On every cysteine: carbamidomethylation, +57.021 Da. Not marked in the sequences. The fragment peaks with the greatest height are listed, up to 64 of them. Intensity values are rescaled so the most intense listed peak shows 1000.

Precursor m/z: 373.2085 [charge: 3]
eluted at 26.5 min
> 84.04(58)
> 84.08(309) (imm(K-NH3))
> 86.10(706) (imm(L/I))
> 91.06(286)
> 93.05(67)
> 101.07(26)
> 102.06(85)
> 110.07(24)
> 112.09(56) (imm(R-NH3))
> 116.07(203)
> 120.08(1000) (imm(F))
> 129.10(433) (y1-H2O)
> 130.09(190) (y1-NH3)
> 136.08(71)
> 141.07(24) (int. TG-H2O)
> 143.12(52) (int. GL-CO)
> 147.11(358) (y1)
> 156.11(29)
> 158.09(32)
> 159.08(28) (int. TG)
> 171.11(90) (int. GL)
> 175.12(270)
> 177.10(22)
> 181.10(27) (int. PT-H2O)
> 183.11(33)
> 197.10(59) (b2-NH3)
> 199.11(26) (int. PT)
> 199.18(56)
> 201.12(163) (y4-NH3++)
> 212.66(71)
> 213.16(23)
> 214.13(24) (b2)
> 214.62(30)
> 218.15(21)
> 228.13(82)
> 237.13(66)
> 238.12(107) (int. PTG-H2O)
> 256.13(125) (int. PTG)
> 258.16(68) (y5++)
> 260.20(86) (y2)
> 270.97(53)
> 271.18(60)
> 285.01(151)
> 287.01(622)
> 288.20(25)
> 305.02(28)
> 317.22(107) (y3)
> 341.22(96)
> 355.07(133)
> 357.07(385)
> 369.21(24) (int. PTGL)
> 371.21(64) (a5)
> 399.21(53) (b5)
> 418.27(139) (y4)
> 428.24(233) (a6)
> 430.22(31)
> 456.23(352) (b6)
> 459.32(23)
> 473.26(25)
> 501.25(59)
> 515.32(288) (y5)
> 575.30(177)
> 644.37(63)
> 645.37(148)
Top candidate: GRGGAGFPTGLK [moderate, 65%]; else GRGGAGFPTGIK [very weak, 30%]
Leucine and isoleucine cannot be told apart here.
Precursor neutral mass: 1116.604 Da

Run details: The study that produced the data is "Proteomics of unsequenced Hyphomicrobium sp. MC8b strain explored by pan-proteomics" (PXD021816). Biological source: Hyphomicrobium sp. MC8b. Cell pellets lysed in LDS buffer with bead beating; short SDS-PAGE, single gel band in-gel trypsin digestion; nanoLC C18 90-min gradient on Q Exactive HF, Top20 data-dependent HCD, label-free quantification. Recorded for this sample: strain: MC8b; material: cells; medium: mineral minimal medium; time: exponential phase; genome: PRJEB40967. Digestion was done with trypsin. Measurements were performed with Q Exactive HF as the instrument.